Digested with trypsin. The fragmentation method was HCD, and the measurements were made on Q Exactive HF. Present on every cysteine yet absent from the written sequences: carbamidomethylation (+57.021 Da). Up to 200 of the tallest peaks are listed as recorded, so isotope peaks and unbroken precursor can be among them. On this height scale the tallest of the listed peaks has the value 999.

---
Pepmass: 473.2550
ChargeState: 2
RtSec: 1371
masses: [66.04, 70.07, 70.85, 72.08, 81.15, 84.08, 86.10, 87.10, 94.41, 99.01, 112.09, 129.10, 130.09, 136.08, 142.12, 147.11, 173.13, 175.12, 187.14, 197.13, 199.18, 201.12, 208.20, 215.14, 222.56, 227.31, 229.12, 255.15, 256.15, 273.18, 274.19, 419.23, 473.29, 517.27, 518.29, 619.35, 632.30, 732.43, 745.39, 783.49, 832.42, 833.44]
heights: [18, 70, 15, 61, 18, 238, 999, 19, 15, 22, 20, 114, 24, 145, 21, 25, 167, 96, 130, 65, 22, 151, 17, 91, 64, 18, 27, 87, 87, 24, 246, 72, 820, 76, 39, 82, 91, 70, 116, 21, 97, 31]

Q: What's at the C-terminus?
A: It is arginine (R).

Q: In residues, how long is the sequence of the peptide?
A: Residue count: 8.

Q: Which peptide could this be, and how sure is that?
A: LSLDQDVR - almost certain

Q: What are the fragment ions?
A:
  175.12 y1
  274.19 y2
  517.27 y4
  632.30 y5
  745.39 y6
  832.42 y7
  201.12 b2
  173.13 a2
  229.12 int LD
  72.08 immonium V
  86.10 immonium L/I
  112.09 immonium R-NH3
  87.10 immonium L/I iso1